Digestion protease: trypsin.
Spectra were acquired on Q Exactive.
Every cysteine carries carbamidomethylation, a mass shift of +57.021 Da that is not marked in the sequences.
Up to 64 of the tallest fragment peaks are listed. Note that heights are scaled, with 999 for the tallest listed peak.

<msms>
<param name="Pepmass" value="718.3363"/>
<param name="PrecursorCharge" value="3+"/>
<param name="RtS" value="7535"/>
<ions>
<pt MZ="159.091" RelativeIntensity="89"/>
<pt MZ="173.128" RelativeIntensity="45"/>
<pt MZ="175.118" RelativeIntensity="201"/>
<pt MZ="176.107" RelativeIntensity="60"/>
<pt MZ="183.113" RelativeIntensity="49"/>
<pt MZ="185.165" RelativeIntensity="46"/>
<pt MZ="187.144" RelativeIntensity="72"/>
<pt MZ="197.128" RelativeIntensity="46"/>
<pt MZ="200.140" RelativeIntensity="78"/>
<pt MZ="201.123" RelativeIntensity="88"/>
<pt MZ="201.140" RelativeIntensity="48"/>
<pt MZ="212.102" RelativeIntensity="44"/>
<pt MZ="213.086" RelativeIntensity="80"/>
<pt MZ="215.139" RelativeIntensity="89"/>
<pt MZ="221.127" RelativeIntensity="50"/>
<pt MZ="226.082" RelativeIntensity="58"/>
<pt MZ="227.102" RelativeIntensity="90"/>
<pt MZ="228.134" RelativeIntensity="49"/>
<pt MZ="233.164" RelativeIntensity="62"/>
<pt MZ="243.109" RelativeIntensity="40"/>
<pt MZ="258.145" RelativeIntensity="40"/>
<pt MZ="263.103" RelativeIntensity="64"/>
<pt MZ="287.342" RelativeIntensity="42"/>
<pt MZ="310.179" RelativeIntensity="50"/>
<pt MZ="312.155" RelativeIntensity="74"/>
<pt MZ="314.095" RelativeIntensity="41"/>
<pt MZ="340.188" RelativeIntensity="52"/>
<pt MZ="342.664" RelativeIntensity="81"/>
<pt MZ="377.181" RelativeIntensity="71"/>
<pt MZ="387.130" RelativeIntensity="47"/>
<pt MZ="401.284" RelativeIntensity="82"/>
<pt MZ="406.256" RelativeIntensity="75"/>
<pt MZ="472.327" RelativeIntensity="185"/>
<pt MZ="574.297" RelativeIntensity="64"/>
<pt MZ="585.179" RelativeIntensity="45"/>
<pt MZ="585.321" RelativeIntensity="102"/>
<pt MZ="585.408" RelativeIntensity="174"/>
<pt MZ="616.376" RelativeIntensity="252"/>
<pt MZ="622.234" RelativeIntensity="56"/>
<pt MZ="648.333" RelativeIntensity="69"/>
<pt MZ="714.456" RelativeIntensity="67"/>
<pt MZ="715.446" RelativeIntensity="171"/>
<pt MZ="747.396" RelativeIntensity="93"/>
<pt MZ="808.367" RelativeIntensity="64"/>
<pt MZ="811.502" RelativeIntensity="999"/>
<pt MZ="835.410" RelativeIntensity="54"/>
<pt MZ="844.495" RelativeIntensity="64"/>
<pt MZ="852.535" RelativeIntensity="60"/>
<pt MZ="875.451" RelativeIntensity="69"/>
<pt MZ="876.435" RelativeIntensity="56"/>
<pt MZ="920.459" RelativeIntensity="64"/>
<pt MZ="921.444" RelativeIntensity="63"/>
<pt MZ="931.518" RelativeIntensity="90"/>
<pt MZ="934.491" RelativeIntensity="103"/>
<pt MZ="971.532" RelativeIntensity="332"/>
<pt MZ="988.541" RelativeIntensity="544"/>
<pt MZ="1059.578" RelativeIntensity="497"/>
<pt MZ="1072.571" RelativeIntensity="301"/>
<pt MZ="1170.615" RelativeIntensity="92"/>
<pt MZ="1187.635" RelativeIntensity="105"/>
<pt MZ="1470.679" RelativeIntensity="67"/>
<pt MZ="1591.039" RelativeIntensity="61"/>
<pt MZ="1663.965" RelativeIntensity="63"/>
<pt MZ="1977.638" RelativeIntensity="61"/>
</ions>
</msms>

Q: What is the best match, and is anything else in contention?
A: ENCSNTFDITCPELALIR
Confidence: 99%
Next best: none close

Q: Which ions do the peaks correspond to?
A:
  175.118 y1
  226.082 b2-H2O
  340.188 internal PEL
  387.130 internal CPE
  401.284 y3
  406.256 y7++
  472.327 y4
  585.408 y5
  714.456 y6
  811.502 y7
  875.451 y15++
  971.532 y8
  1072.571 y9

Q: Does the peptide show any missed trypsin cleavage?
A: No.

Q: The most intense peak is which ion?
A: m/z 811.502: y7, the last 7 residues (PELALIR), charge 1+.

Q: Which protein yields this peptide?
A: Phosphoinositide phospholipase C (MEDL_50961, A0A8S3UCE1), residues 125 to 142.

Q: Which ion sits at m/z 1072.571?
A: m/z 1072.571: y9, the last 9 residues (TCPELALIR), charge 1+.